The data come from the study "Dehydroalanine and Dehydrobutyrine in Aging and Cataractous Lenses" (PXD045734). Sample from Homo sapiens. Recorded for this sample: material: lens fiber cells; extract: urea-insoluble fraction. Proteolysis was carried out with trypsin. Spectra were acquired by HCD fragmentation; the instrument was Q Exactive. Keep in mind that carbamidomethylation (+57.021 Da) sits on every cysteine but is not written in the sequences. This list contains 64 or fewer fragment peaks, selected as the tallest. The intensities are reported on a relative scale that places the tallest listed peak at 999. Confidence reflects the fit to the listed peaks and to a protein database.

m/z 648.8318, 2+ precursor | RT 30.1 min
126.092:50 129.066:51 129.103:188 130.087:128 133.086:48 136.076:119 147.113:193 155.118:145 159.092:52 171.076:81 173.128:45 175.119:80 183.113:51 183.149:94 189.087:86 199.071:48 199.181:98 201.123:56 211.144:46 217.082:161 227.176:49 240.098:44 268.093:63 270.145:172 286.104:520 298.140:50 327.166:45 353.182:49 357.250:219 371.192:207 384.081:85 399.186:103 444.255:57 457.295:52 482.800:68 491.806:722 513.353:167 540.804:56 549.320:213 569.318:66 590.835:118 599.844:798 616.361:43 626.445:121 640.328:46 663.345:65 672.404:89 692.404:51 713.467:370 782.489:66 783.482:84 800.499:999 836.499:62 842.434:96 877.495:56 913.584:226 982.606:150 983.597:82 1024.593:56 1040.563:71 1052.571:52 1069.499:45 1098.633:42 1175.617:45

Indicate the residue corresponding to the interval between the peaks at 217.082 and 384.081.
A residue mass of 166.998, that of serine (S) with phosphorylation, matches the observed gap of 166.999.

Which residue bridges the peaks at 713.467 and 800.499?
The gap is 87.032, which matches serine (S), residue mass 87.032.

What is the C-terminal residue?
K, that is, lysine.

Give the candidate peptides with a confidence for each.
- TDS(+79.97)LSSLRPIK (prob. 99%)

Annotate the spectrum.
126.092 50 ?
129.066 51 ?
129.103 188 y1-H2O
130.087 128 y1-NH3
133.086 48 ?
136.076 119 ?
147.113 193 y1
155.118 145 ?
159.092 52 ?
171.076 81 ?
173.128 45 LS-CO internal
175.119 80 ?
183.113 51 LS-H2O internal
183.149 94 PI-CO internal
189.087 86 a2
199.071 48 b2-H2O
199.181 98 ?
201.123 56 LS internal
211.144 46 PI internal
217.082 161 b2
227.176 49 ?
240.098 44 ?
268.093 63 ?
270.145 172 ?
286.104 520 b3-H3PO4
298.140 50 ?
327.166 45 ?
353.182 49 ?
357.250 219 y3
371.192 207 ?
384.081 85 b3
399.186 103 b4-H3PO4
444.255 57 SSLR internal
457.295 52 y8^2
482.800 68 ?
491.806 722 y9-H3PO4^2
513.353 167 y4
540.804 56 ?
549.320 213 y10-H3PO4^2
569.318 66 ?
590.835 118 ?
599.844 798 parent-H3PO4^2
616.361 43 ?
626.445 121 ?
640.328 46 ?
663.345 65 ?
672.404 89 ?
692.404 51 ?
713.467 370 y6
782.489 66 y7-H2O
783.482 84 ?
800.499 999 y7
836.499 62 ?
842.434 96 b8-H3PO4
877.495 56 ?
913.584 226 y8
982.606 150 y9-H3PO4
983.597 82 ?
1024.593 56 ?
1040.563 71 ?
1052.571 52 b10-H3PO4
1069.499 45 ?
1098.633 42 ?
1175.617 45 ?